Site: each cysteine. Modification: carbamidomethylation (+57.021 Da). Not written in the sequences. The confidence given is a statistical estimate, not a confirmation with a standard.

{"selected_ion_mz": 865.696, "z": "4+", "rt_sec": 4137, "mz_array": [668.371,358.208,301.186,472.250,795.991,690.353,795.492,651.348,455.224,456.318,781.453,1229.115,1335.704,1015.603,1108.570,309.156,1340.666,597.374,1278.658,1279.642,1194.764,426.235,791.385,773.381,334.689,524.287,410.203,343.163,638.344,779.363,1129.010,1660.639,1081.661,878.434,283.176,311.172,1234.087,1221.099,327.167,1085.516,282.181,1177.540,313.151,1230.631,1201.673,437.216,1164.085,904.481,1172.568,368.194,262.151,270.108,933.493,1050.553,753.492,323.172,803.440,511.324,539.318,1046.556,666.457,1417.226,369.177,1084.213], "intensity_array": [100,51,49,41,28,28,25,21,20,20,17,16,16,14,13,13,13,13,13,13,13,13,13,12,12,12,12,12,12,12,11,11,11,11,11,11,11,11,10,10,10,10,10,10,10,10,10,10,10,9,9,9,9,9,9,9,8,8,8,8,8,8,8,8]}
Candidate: LPAGTTSYLVNQDDEEDLRLVDLVIPVNGPGK plus a sodium ion in place of a proton (+21.982 Da), site not determined
Est. probability: 0.40
Matched peaks: 301.186: y3, 358.208: y4, 472.250: y5, 668.371: y7, 334.689: y7^2+, 781.453: y8, 795.492: y15^2+, 1050.553: y19^2+, 1229.115: y22^2+, 1278.658: y23^2+, 282.181: b3, 791.385: b8, 904.481: b9, 1234.087: b22^2+, 283.176: y3-H2O, 455.224: y5-NH3, 651.348: y7-NH3, 773.381: b8-H2O, 311.172: PVN internal, 327.167: PAGT internal, 368.194: PVNG internal, 795.991: y15^2+ isotope

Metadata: Peptides were produced with trypsin as the protease. For these spectra the fragmentation method was HCD.